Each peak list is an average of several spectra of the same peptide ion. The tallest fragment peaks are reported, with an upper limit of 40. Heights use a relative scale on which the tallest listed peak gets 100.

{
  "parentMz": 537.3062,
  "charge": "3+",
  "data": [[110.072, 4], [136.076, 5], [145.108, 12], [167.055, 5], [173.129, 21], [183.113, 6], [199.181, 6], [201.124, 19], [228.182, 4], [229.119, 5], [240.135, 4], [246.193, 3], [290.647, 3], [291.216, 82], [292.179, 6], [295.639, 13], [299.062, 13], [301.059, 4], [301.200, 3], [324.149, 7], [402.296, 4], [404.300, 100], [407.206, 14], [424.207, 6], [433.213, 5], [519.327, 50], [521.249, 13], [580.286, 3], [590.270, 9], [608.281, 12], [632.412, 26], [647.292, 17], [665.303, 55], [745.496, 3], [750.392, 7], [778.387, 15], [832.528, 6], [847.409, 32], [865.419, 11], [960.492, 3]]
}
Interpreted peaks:
y1	291.216
y2	404.300
y3	519.327
y4	632.412
y5	745.496
y6	832.528
b1	292.179
b2	407.206
b3	521.249
b4	608.281
b5	665.303
b6	778.387
b7	865.419
b4-H2O	590.270
b5-H2O	647.292
b7-H2O	847.409
b8-H2O	960.492
a4	580.286
a6	750.392
internal-IS-CO	173.129
internal-IS-H2O	183.113
internal-IS	201.124
internal-LD	229.119
tag ion	145.108
Proposed peptide: [+144.1021]-FDNSGISLLDIK[+144.1021] (prob. 99%)
PTMs: an iTRAQ 4-plex tag on the N-terminus and an iTRAQ 4-plex tag on K12 | Share of listed intensity explained: 86% | Residues whose order the peaks leave open: none

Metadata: The sample was taken from Plasmodium falciparum. Fragmentation was done with HCD.